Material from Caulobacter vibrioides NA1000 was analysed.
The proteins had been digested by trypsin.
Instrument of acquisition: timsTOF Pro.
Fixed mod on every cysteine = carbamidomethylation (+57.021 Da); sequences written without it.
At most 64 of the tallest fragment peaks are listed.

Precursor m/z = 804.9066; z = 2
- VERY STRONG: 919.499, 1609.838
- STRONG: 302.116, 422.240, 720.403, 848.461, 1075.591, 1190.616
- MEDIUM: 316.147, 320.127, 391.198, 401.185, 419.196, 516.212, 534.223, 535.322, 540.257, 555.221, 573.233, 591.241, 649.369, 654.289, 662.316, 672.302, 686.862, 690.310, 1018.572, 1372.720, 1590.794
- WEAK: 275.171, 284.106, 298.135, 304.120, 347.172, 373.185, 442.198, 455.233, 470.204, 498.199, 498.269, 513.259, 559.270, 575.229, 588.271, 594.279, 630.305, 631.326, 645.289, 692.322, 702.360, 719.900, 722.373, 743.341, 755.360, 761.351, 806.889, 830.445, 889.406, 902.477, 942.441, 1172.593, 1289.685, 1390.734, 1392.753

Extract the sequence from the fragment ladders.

The precursor at m/z 804.9066, charge 2+, has a neutral mass of 1607.799 Da.

y ions in order from the C-terminus, measured from water plus a proton (19.018):
y? 275.171: +256.153 = a gap, perhaps K + Q
y? 422.240: +147.069 = F
y? 535.322: +113.082 = L/I
y? 649.369: +114.047 = N
y? 720.403: +71.034 = A
y? 848.461: +128.058 = Q
y? 919.499: +71.038 = A
y? 1018.572: +99.073 = V
y? 1075.591: +57.019 = G
y? 1190.616: +115.025 = D
y? 1289.685: +99.069 = V
y? 1390.734: +101.049 = T
Step from the final y ion to the whole peptide (MH+): 218.07 = a gap, perhaps A + M(+15.99), or M + S

Here is the b series, read from the N-terminus and starting from a proton (1.007):
b? 320.127: +319.120 = a gap, left open
b? 419.196: +99.069 = V
b? 534.223: +115.027 = D
b? 591.241: +57.018 = G
b? 690.310: +99.069 = V
b? 761.351: +71.041 = A
b? 889.406: +128.055 = Q

Partial sequence: (218.07 Da)TVDGVAQANLF(256.153 Da). L = Leu or Ile.

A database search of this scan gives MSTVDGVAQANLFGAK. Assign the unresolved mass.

The gap of 218.07 is MS, calculated 218.073.
The gap of 256.153 is GAK, calculated 256.154.
Calculated mass 1607.798 Da; observed 1607.799 Da.

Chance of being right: 99%
What each peak is:
* 275.171 = y3
* 302.116 = b3-H2O
* 316.147 = internal TVD
* 320.127 = b3
* 391.198 = a4
* 401.185 = b4-H2O
* 419.196 = b4
* 422.240 = y4
* 516.212 = b5-H2O
* 534.223 = b5
* 535.322 = y5
* 573.233 = b6-H2O
* 591.241 = b6
* 649.369 = y6
* 662.316 = a7
* 672.302 = b7-H2O
* 686.862 = y14-H2O²⁺
* 690.310 = b7
* 720.403 = y7
* 743.341 = b8-H2O
* 761.351 = b8
* 848.461 = y8
* 889.406 = b9
* 902.477 = y9-NH3
* 919.499 = y9
* 942.441 = b10-H2O
* 1018.572 = y10
* 1075.591 = y11
* 1190.616 = y12
* 1289.685 = y13
* 1372.720 = y14-H2O
* 1390.734 = y14